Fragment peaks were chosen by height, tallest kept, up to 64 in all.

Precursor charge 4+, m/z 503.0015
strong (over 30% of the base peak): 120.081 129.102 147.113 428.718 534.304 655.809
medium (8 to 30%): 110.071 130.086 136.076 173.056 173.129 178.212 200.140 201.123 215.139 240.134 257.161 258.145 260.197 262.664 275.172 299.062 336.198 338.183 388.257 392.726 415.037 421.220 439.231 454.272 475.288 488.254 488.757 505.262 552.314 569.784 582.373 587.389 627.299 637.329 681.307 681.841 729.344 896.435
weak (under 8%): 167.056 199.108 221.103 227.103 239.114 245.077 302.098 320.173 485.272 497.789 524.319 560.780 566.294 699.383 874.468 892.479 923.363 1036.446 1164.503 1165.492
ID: unknown

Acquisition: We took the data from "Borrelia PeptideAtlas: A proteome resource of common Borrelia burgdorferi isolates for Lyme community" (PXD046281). The sample comes from Borreliella burgdorferi.